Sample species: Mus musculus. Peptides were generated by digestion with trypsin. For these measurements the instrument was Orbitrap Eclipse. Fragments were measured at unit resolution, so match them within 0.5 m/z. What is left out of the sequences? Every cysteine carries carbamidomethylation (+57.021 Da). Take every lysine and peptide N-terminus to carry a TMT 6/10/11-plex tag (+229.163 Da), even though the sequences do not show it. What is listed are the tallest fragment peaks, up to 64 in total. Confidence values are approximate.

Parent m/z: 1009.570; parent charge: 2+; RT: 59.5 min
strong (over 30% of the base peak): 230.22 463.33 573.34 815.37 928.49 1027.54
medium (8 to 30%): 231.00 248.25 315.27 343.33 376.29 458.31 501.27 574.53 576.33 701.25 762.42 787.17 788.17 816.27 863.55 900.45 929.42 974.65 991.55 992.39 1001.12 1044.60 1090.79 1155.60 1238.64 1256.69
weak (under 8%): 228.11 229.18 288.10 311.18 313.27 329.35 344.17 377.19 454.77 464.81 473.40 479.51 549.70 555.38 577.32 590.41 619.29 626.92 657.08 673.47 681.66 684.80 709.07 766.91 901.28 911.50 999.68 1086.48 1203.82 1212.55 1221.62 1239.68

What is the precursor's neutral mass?
2017.125 Da. Working: subtract the proton mass 1.00728 from the m/z, then multiply by 2.

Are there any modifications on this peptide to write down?
Negative.

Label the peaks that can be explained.
376.29 (y(1) +K); 463.33 (y(2) +S); 576.33 (y(3) +L); 762.42 (y(4) +W); 863.55 (y(5) +T); 991.55 (y(6) +Q); 1090.79 (y(7) +V); 1203.82 (y(8) +L); 343.33 (b(1) +L); 458.31 (b(2) +D); 573.34 (b(3) +D); 701.25 (b(4) +Q); 815.37 (b(5) +N); 928.49 (b(6) +L); 1027.54 (b(7) +V); 1155.60 (b(8) +Q); 1256.69 (b(9) +T); 974.65 (y(6)-17); 555.38 (b(3)-18); 911.50 (b(6)-17); 1238.64 (b(9)-18); 315.27 (a(1)); 673.47 (a(4)); 377.19 (y(1) 13C); 574.53 (b(3) 13C); 577.32 (y(3) 13C); 816.27 (b(5) 13C); 929.42 (b(6) 13C); 992.39 (y(6) 13C)

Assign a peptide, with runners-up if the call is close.
LDDQNLVQTWLSK
Chance of being right: 99%

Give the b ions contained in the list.
b1, b2, b3, b4, b5, b6, b7, b8 and b9.

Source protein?
Alkaline phosphatase (Alpi, F8VPQ6), residues 248 to 260.